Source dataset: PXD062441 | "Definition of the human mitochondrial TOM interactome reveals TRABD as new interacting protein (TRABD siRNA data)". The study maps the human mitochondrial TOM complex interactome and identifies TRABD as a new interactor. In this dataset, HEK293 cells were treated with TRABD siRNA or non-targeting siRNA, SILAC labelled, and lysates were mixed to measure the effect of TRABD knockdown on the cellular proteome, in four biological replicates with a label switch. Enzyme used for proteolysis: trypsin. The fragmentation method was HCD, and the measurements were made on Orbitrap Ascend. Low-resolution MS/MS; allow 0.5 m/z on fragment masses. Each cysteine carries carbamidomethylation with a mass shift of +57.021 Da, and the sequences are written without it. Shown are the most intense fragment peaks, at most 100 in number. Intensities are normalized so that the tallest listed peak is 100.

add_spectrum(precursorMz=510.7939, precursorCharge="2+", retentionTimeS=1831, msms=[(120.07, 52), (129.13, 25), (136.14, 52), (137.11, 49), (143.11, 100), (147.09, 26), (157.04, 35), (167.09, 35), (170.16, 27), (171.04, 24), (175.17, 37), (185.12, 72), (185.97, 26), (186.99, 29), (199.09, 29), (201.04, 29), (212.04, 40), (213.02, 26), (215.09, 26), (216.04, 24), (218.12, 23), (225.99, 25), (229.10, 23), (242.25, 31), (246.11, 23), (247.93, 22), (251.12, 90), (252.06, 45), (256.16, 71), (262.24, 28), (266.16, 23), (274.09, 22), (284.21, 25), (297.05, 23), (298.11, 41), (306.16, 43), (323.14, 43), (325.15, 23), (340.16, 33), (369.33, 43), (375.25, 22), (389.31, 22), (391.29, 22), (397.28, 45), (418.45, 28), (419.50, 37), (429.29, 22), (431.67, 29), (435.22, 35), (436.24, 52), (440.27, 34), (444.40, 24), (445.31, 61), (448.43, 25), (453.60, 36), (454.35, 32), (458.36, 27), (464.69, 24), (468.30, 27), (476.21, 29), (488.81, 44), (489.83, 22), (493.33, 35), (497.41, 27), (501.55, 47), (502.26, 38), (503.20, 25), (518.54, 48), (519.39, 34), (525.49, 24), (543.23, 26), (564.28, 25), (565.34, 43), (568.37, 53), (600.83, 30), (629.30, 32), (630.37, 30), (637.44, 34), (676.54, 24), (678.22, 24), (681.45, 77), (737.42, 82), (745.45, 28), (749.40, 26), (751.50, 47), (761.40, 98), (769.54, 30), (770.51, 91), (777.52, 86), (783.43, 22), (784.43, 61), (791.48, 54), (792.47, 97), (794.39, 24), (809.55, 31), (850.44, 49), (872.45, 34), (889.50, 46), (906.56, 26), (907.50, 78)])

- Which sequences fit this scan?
  NPQLQAAIR(+10) - near certain

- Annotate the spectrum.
  y1-H2O 167.09; y1 185.12; b2 212.04; y2 298.11; b3 340.16; y3 369.33; y4 440.27; b5-NH3 564.28; y5 568.37; y6 681.45; y7 809.55; y8 906.56